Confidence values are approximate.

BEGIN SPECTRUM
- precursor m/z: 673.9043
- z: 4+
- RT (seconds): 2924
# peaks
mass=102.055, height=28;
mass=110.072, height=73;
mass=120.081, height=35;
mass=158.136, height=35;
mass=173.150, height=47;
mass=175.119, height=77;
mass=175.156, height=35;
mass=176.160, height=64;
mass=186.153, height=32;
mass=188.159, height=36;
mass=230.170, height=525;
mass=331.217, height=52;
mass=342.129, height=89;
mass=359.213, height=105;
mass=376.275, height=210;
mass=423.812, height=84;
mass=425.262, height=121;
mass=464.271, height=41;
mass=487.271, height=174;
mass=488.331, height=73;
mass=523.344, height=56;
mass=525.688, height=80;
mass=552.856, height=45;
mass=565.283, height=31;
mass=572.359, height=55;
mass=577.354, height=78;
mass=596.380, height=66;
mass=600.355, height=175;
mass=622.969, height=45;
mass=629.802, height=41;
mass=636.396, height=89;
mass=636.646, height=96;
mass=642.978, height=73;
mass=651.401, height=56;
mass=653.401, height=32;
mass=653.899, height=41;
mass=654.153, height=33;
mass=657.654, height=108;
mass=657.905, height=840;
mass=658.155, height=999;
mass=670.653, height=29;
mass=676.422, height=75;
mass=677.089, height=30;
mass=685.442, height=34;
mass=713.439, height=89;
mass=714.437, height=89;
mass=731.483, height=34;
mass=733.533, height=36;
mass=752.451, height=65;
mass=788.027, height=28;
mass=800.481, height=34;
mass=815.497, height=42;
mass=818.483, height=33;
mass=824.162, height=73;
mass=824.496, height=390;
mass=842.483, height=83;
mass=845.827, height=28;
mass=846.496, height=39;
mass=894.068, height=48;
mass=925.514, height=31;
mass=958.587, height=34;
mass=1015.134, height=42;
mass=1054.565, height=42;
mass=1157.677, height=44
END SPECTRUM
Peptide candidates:
1. [TMT6plex]-EQIIEM[Oxidation]ELK[TMT6plex]EEIK[TMT6plex]K[TMT6plex] (confidence 99%)
Modifications: a TMT 6/10/11-plex tag on the N-terminus, oxidation on M6, a TMT 6/10/11-plex tag on K9, a TMT 6/10/11-plex tag on K13 and a TMT 6/10/11-plex tag on K14
Bonds covered: 12 of 13
Source protein: Stalled ribosome sensor GCN1 (Gcn1, E9PVA8)
Protein positions: 803-816
Taxon: Mus musculus
Peak labels: 376.275 is y1, 733.533 is y2, 423.812 is y3²⁺, 488.331 is y4²⁺, 552.856 is y5²⁺, 731.483 is y6²⁺, 788.027 is y7²⁺, 525.688 is y7³⁺, 359.213 is b1, 487.271 is b2, 600.355 is b3, 713.439 is b4, 842.483 is b5, 925.514 is b6-CH4SO, 1054.565 is b7-CH4SO, 331.217 is a1, 572.359 is a3, 685.442 is a4, 657.905 is p-CH4SO⁴⁺, 102.055 is imm E, 230.170 is intact tag, 658.155 is p-CH4SO⁴⁺ iso1

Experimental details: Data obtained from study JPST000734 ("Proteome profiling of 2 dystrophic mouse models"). The biological material was derived from Mus musculus. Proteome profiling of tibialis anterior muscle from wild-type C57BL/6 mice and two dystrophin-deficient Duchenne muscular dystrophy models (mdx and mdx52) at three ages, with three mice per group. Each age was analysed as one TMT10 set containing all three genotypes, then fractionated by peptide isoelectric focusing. Protein digestion was performed with trypsin. Peptides were fragmented with HCD and the spectra were recorded on Q Exactive.